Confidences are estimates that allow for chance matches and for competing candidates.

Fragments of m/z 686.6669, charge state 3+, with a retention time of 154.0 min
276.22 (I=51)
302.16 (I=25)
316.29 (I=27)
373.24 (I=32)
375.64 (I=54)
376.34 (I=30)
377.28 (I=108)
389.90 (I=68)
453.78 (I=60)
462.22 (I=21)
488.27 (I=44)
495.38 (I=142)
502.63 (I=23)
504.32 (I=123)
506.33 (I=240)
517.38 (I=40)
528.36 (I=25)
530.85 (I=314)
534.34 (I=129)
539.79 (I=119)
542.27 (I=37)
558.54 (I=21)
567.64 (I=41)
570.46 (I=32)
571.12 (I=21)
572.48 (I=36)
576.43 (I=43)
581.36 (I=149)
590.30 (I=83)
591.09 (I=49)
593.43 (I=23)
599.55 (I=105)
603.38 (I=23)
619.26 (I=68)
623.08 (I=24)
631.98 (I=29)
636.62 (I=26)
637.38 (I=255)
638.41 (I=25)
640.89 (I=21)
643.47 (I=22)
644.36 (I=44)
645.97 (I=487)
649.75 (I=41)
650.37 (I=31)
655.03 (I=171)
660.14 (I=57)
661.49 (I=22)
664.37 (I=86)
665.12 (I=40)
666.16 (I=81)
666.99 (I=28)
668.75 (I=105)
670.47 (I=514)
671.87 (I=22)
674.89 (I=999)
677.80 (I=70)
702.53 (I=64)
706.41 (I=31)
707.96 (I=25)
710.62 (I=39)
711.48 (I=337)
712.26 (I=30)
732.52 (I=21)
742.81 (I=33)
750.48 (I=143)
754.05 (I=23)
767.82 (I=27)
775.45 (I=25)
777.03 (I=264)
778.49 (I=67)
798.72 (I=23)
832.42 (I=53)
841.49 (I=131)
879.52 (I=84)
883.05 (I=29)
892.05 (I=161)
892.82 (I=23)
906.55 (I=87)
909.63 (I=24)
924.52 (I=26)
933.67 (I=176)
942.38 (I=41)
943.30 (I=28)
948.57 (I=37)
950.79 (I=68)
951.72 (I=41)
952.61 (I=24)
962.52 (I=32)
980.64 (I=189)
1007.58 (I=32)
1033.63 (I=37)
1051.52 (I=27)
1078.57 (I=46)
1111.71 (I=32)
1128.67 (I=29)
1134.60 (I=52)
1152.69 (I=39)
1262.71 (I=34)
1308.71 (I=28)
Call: (+229.16)-GSC(+57.02)PFQTATELMETTR (prob. 0.99)
Modifications: a TMT 6/10/11-plex tag on the N-terminus and carbamidomethylation on C3; Matched intensity: 49%; Bonds covered: 11 of 15; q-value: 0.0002; Protein's organism: Homo sapiens; Residues whose order the peaks leave open: G1-C3, P4-F5, T15-R16
Explained peaks: 276.22 = y(2), 377.28 = y(3), 506.33 = y(4), 637.38 = y(5), 750.48 = y(6), 879.52 = y(7), 980.64 = y(8), 1051.52 = y(9), 1152.69 = y(10), 640.89 = y(11)^2+, 534.34 = b(3), 778.49 = b(5), 906.55 = b(6), 1007.58 = b(7), 504.32 = b(7)^2+, 1078.57 = b(8), 539.79 = b(8)^2+, 590.30 = b(9)^2+, 1308.71 = b(10), 655.03 = b(10)^2+, 711.48 = b(11)^2+, 777.03 = b(12)^2+, 841.49 = b(13)^2+, 892.05 = b(14)^2+, 530.85 = b(8)-H2O^2+, 581.36 = b(9)-H2O^2+, 645.97 = b(10)-H2O^2+, 933.67 = b(15)-H2O^2+, 638.41 = y(5) iso1

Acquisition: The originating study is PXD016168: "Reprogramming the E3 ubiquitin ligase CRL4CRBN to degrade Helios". Derived from Homo sapiens. Conditions of this sample: run type: fraction series; strain: Jurkat; material: cells; health: T-cell acute lymphoblastic leukemia cell line; time: 4 hours; tmt channels: vehicle (DMSO) x3, ALV1 1 µM, ALV2 1 µM; fraction: 20. Enzyme used for proteolysis: trypsin. The instrument in this experiment was Orbitrap Fusion Lumos; ions were fragmented by CID. MS2 resolution: low (0.5 m/z tolerance).